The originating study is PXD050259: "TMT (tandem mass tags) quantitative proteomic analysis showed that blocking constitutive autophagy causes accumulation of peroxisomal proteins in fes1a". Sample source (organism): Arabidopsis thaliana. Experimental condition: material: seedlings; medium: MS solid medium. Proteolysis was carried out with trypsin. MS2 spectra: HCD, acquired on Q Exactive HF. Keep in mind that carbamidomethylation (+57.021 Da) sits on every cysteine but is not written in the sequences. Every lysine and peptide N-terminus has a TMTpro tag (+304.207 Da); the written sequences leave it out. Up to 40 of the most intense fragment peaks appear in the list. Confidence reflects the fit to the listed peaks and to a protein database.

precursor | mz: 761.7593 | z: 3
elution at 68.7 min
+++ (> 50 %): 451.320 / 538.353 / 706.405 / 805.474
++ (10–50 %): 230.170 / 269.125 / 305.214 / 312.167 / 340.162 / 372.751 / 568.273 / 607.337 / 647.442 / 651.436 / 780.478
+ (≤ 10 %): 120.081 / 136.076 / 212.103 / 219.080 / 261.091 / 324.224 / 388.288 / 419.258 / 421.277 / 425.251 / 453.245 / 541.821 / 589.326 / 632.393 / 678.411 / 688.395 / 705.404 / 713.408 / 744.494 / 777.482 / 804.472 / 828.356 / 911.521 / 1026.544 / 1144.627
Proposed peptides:
- NSTVVPGGGAIDMEISK | confident, 99%
Modified residues: only the fixed ones
Mass error: +5.4 ppm
Order taken from the database: S2-T3, P6-A10
Assignments:
  212.10 int PGG
  261.09 int ME
  269.13 int PGGG
  305.21 cleaved tag
  340.16 int PGGGA
  419.26 b1
  451.32 y1
  453.25 int PGGGAI
  538.35 y2
  589.33 b3-H2O
  607.34 b3
  651.44 y3
  678.41 a4
  688.40 b4-H2O
  706.41 b4
  777.48 a5
  780.48 y4
  805.47 b5
  911.52 y5
  1026.54 y6
  1144.63 b10